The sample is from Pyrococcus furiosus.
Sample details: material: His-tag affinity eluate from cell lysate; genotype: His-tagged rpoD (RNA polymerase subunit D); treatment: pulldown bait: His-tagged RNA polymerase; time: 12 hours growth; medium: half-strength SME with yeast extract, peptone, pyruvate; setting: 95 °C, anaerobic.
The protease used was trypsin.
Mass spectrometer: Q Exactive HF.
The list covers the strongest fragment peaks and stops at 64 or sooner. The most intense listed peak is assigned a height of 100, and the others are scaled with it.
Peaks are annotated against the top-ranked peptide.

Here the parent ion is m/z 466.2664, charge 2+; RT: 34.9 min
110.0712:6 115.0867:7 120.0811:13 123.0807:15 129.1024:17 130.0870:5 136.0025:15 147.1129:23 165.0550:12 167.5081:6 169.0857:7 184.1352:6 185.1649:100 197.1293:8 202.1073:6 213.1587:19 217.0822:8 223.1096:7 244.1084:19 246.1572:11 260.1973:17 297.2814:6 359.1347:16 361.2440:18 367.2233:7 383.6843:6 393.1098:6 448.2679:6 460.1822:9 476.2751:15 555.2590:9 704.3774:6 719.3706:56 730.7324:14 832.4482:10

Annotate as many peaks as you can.
147.1129: y1
260.1973: y2
361.2440: y3
476.2751: y4
719.3706: y6
832.4482: y7
213.1587: b2
129.1024: y1-H2O
130.0870: y1-NH3
185.1649: a2
217.0822: internal DT
244.1084: internal GW
359.1347: internal GWD
460.1822: internal GWDT

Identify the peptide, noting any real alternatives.
VLGWDTLK
Certainty: 0.99

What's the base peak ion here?
At m/z 185.1649 the ion is a2, which denotes the first 2 residues (VL), charge 1+, minus CO.

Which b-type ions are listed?
b2.